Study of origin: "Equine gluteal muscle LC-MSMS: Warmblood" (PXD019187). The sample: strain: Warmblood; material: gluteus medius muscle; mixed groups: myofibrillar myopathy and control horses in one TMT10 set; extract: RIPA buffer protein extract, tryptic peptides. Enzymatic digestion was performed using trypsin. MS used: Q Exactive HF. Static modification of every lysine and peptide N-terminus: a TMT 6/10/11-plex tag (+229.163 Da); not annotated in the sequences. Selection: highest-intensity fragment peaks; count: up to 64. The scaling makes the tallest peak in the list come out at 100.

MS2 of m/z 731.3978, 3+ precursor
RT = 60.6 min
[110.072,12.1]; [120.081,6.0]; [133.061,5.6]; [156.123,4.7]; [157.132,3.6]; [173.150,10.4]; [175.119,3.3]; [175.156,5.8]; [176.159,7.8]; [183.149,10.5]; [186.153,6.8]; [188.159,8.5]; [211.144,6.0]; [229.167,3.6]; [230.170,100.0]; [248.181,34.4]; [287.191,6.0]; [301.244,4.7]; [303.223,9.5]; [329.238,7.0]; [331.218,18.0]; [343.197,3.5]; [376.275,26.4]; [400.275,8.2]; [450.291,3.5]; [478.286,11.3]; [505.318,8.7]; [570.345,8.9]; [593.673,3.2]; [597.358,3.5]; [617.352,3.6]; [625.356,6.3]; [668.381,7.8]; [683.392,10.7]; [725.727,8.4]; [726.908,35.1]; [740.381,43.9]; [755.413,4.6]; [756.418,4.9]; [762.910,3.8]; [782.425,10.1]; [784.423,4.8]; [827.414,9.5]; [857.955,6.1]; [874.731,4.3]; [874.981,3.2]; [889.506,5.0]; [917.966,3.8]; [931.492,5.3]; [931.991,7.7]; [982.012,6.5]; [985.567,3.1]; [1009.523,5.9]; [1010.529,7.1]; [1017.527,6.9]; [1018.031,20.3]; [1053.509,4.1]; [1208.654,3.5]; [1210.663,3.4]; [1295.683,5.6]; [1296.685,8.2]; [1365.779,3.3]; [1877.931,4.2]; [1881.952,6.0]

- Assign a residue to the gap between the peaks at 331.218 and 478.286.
  Taking the difference yields 147.068, in agreement with phenylalanine (F), residue mass 147.068.

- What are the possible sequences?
  TFFDSPEKNYEK (99%)

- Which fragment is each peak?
  120.081 [immonium F], 230.170 [whole tag], 303.223 [a1], 331.218 [b1], 376.275 [y1], 450.291 [a2], 478.286 [b2], 505.318 [y2], 570.345 [y5 2+], 597.358 [a3], 625.356 [b3], 668.381 [y3], 683.392 [y7 2+], 725.727 [precursor-NH3 3+], 726.908 [y8 2+], 740.381 [b4], 762.910 [b9 2+], 782.425 [y4], 784.423 [y9 2+], 827.414 [b5], 857.955 [y10 2+], 931.492 [y11 2+], 931.991 [y11 2+ M+1], 1053.509 [b7], 1365.779 [y7]